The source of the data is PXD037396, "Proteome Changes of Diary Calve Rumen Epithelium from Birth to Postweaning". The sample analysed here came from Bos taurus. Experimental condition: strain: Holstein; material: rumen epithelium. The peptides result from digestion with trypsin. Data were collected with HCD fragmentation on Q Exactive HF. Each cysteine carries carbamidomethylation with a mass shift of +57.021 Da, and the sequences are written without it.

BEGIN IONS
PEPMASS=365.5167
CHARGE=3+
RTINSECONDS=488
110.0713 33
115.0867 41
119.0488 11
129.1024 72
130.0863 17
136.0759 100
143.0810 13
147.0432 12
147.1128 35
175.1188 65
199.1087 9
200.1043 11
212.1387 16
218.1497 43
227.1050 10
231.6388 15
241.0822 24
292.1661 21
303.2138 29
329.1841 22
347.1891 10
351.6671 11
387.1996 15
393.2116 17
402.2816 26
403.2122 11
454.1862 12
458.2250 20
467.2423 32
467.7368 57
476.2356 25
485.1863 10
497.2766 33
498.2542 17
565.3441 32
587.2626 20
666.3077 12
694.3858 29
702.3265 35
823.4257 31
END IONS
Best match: YKTPEEEAK
Match confidence: 99%
Not ruled out: none in contention
Molecular formula: C48H75N11O18 | Share of listed intensity explained: 44% | Backbone bonds with an ion: 6 of 8 | From protein: Collagen alpha-1(XII) chain (COL12A1, F1N401) | Position in protein: 1600-1608 | Protein's organism: Bos taurus | Measured neutral mass: 1093.528 Da
Ions assigned: [(129.1024, "y1-H2O"), (130.0863, "y1-NH3"), (136.0759, "Y immonium"), (147.1128, "y1"), (218.1497, "y2"), (292.1661, "b2"), (329.1841, "y3-H2O"), (347.1891, "y3"), (351.6671, "y6^2"), (393.2116, "b3"), (458.2250, "y4-H2O"), (476.2356, "y4"), (485.1863, "internal PEEE"), (587.2626, "y5-H2O"), (702.3265, "y6")]